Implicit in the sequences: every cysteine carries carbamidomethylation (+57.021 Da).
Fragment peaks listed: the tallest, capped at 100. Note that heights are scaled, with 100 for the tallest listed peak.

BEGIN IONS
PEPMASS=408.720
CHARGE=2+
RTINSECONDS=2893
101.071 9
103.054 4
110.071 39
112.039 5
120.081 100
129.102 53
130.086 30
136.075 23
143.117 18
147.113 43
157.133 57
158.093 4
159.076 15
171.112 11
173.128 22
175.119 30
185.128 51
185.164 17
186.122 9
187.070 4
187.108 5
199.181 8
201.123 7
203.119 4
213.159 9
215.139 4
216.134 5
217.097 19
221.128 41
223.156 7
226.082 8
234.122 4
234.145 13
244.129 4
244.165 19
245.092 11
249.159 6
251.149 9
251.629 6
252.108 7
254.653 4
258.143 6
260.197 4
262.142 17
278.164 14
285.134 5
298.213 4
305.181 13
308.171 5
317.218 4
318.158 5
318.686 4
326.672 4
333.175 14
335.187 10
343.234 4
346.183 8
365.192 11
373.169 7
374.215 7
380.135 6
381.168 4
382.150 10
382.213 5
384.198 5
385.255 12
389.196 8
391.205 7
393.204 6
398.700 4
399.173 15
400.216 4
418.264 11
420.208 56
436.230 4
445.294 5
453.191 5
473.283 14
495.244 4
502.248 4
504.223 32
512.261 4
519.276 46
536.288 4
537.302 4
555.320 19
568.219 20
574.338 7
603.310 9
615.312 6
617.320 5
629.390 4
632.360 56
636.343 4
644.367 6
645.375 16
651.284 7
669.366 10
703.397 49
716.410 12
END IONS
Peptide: FNHIASK
Posterior probability: 99%
Lower-ranked matches: nothing close
Chemical formula: C37H57N11O10
Monoisotopic mass: 815.4290 Da
Share of listed intensity explained: 31%
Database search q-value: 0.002
Measured neutral mass: 815.425 Da
Residues whose order the peaks leave open: none
Assignments: 110.07 = imm H, 120.08 = imm F, 129.10 = y1-H2O, 130.09 = y1-NH3, 147.11 = y1, 201.12 = y4-NH3(2+), 216.13 = y2-H2O, 234.12 = a2, 234.15 = y2, 245.09 = b2-NH3, 278.16 = y5(2+), 305.18 = y3, 326.67 = y6-NH3(2+), 335.19 = y6(2+), 365.19 = internal-NHI, 381.17 = b3-H2O, 382.15 = b3-NH3, 399.17 = b3, 418.26 = y4, 436.23 = internal-NHIA, 512.26 = b4, 555.32 = y5, 669.37 = y6

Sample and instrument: The digest was prepared with trypsin. Fragmentation technique: HCD.